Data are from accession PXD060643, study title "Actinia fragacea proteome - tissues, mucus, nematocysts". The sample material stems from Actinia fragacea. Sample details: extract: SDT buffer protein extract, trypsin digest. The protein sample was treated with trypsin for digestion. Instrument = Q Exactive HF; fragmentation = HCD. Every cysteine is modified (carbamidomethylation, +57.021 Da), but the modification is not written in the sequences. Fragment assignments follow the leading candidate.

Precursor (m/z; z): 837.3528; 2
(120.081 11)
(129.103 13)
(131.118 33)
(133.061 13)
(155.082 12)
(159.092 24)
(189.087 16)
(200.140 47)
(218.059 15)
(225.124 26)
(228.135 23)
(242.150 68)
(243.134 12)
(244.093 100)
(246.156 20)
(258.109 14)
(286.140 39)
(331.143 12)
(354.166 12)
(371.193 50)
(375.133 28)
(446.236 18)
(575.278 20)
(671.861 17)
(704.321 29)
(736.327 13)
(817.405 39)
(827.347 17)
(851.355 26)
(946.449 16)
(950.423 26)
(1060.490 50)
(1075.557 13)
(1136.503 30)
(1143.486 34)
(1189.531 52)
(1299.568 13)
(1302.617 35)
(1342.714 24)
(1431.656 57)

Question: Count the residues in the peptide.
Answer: 13 amino acid residues.

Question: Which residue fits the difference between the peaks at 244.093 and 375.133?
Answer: The gap is 131.040, which matches methionine (M), residue mass 131.040.

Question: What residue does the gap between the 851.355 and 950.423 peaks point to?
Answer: Gap: 99.068 | Match: valine (V) | Residue mass: 99.068

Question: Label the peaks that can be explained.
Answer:
* 736.327 = y6
* 851.355 = y7
* 950.423 = y8
* 1136.503 = y9
* 1299.568 = y10
* 244.093 = b2
* 375.133 = b3
* 129.103 = y1-H2O
* 159.092 = immonium W

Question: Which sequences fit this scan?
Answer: DQMYWVDSDCNLK
Posterior probability: 0.99
Likely co-fragmented peptide: LQELENELEEAEAR/2 at m/z 836.91, with b2 242.150, y2 246.156, b3 371.193, y4 446.236, y5 575.278, y6 704.321, y7 817.405, y8 946.449, y9 1060.490, y10 1189.531, y11 1302.617, y12 1431.656